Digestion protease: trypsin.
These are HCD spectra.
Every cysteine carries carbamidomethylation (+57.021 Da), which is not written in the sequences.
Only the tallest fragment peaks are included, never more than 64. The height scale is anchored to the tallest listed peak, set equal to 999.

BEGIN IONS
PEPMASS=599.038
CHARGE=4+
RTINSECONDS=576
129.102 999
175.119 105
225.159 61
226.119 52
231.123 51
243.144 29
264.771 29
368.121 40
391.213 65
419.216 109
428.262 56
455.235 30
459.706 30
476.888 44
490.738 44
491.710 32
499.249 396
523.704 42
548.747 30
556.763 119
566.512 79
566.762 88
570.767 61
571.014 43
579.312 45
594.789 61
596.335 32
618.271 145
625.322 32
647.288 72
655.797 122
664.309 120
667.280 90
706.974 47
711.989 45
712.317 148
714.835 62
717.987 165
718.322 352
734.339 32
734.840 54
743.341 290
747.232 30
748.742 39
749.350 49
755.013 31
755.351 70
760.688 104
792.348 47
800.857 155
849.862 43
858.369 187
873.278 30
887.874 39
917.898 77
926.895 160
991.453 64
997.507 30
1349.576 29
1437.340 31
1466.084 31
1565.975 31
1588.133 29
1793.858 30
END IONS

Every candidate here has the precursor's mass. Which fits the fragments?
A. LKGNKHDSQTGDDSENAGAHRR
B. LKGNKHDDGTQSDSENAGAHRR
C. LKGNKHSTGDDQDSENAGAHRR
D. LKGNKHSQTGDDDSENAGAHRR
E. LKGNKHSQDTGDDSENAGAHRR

Option B: LKGNKHDDGTQSDSENAGAHRR.

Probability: 99%
Peak identities: y1+ (175.12), y5+ (596.34), y7++ (391.21), y9++ (499.25), y10++ (556.76), y12++ (664.31), y13++ (714.84), y13+++ (476.89), y14++ (743.34), y15++ (800.86), y16++ (858.37), y17++ (926.90), y17+++ (618.27), y20+++ (717.99), y21+++ (760.69), y21++++ (570.77), y5-NH3+ (579.31), y9-NH3++ (490.74), y12-NH3++ (655.80), y14-H2O++ (734.34), y15-NH3++ (792.35), y16-NH3++ (849.86), y17-H2O++ (917.90), b2-NH3+ (225.16), internal NK (243.14), internal HDD (368.12), internal KGNK (428.26), y21++++ isotope (571.01), y20+++ isotope (718.32), y14-H2O++ isotope (734.84)